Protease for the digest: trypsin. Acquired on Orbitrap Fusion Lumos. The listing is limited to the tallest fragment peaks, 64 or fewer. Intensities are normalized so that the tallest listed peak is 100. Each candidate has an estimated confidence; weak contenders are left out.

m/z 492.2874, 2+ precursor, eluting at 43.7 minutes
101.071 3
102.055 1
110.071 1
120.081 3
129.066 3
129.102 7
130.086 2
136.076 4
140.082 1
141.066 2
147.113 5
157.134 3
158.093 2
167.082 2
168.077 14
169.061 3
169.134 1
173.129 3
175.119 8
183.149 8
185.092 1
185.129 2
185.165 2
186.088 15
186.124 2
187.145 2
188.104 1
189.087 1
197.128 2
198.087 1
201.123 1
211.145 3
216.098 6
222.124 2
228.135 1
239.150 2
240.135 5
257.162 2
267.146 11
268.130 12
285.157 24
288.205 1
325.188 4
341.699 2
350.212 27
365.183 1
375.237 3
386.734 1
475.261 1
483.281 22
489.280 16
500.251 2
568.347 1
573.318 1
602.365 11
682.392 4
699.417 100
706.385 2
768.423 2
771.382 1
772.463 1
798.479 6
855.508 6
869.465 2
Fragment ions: {"a1": 101.071, "a2": 158.093, "b2-H2O": 168.077, "b2-NH3": 169.061, "internal VP-CO": 169.134, "internal SL-CO": 173.129, "y1": 175.119, "internal PI-CO": 183.149, "b2": 186.088, "internal VP": 197.128, "internal SL": 201.123, "internal PI": 211.145, "internal IN": 228.135, "a3": 257.162, "b3-H2O": 267.146, "b3-NH3": 268.130, "b3": 285.157, "y2": 288.205, "internal PIN": 325.188, "y6-NH3++": 341.699, "y6++": 350.212, "b4-NH3": 365.183, "y3": 375.237, "prec-H2O++": 483.281, "y4": 489.280, "y5": 602.365, "y6-NH3": 682.392, "y6": 699.417, "y7": 798.479, "y8": 855.508}
Proposed sequence: QGVPINSLR
Confidence: possible, 50%
Lower-ranked matches: QGVPLNSLR [possible, 50%]
Leucine and isoleucine cannot be told apart here.
Neutral mass: 982.560 Da